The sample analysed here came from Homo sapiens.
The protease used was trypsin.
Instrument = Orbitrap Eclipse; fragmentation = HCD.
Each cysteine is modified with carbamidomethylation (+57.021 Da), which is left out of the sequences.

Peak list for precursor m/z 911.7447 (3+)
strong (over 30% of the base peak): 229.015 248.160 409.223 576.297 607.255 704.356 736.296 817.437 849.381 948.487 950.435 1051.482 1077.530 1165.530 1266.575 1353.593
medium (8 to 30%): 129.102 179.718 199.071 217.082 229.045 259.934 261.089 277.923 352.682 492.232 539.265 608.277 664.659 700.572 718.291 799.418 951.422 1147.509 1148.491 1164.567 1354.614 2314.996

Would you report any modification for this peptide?
None to report.

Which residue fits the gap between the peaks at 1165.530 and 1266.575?
Gap 101.045: threonine (T), residue mass 101.048.

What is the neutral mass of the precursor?
By the relation M = (m/z − 1.00728) × 3, M is 2732.212 Da.

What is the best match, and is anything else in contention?
KSSSSVQLMESSESTNTTIEDEDTK - near certain

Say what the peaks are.
y1-H2O 129.102, int(ES-H2O) 199.071, int(ES) 217.082, y2 248.160, int(ME) 261.089, b7 2+ 352.682, b8 2+ 409.223, y4 492.232, b10 2+ 539.265, b6 576.297, y5 607.255, b7 704.356, y6-H2O 718.291, y6 736.296, b8-H2O 799.418, b8 817.437, y7 849.381, b9 948.487, y8 950.435, y9 1051.482, b10 1077.530, b11-NH3 1147.509, y10-NH3 1148.491, b11 1164.567, y10 1165.530, y11 1266.575, y12 1353.593

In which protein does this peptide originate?
Isoform B of Calcium/calmodulin-dependent protein kinase type II subunit alpha (CAMK2A, Q9UQM7-2), residues 331 to 355.